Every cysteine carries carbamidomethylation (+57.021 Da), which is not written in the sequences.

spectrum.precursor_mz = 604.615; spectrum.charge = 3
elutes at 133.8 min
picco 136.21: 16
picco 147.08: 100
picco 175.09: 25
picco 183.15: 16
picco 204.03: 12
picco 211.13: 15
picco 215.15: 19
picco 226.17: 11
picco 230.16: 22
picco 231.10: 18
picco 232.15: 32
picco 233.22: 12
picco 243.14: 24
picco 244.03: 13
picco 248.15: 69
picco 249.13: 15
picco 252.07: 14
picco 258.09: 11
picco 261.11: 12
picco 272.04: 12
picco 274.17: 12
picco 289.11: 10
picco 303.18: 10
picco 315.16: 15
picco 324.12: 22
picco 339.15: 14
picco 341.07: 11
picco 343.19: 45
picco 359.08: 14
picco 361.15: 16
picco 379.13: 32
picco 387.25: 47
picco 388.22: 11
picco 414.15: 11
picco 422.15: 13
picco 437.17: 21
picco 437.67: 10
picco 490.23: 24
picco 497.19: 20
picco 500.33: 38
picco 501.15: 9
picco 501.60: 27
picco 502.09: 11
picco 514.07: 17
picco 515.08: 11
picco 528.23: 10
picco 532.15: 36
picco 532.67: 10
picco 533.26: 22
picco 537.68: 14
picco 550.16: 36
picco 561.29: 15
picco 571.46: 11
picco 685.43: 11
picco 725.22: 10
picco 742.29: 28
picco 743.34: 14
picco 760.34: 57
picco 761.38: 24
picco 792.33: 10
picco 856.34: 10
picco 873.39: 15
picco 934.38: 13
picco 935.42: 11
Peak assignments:
* 147.08 = y1
* 230.16 = y2-H2O
* 232.15 = b4(2+)
* 248.15 = y2
* 261.11 = a2
* 272.04 = b2-NH3
* 289.11 = b2
* 359.08 = b3-NH3
* 361.15 = y3
* 437.17 = b8(2+)
* 490.23 = y4-H2O
* 532.15 = b5-H2O
* 550.16 = b5
* 561.29 = y5-H2O
* 742.29 = b7-H2O
* 743.34 = b7-H2O 13C
* 760.34 = b7
* 761.38 = b7 13C
* 873.39 = b8
What it could be:
1. QCSSSPLLEACAFLTQ (fairly high)
Chemical formula: C76H122N20O27S2
Cleavages seen: 8 of 15
Protein: Lactotransferrin (Ltf, P08071)
Location: 692-707

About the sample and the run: The origin of the sample is Mus musculus. Enzyme used for proteolysis: trypsin. Fragment tolerance: 0.5 m/z.